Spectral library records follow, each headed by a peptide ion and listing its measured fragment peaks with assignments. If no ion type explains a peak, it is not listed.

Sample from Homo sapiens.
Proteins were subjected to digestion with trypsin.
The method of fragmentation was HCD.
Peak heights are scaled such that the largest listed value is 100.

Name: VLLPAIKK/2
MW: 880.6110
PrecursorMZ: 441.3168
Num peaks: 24
129.103 27 y1-H2O
130.087 5 y1-NH3
147.114 8 y1
169.099 11 internal PA
185.167 73 a2
199.182 3 internal LL-CO
211.146 1 internal LP
213.162 81 b2
227.177 2 internal LL
242.188 10 internal IK
257.199 5 y2-H2O
275.210 22 y2
278.697 17 y5 2+
282.183 18 internal LPA
313.224 2 internal AIK
326.246 5 b3
335.239 10 y6 2+
388.296 13 y3
395.270 6 internal LLPA
410.280 8 internal PAIK
459.333 25 y4
556.387 100 y5
669.472 66 y6
782.557 16 y7
Match probability: 99%

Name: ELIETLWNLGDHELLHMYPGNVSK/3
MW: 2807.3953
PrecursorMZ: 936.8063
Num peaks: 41
215.139 84 a2
225.123 14 b2-H2O
234.145 14 y2
243.133 100 b2
269.125 9 internal PGN
326.171 27 internal IET-H2O
338.207 21 b3-H2O
344.181 18 internal IET
356.218 20 b3
368.192 11 internal PGNV
467.250 9 b4-H2O
485.260 11 b4
516.752 10 y9 2+
568.297 30 b5-H2O
586.315 11 b5
601.330 99 y6
681.380 13 b6-H2O
762.885 14 y13 2+
764.392 42 y7
848.910 24 y15 2+
895.434 26 y8
905.447 20 y16 2+
953.960 8 y17-NH3 2+
954.464 11 y17-NH3 2+ isotope
962.471 35 y17 2+
1032.491 31 y9
1046.512 11 y18-H2O 2+
1046.998 17 y18-NH3 2+
1055.513 68 y18 2+
1112.055 23 y19 2+
1112.556 35 y19 2+ isotope
1145.569 16 y10
1162.576 36 y20 2+
1218.102 13 y21-H2O 2+
1227.107 27 y21 2+
1227.599 49 y21 2+ isotope
1258.658 12 y11
1283.651 12 y22 2+
1387.714 9 y12
1421.698 7 b12
1696.795 11 y15
Match probability: 99%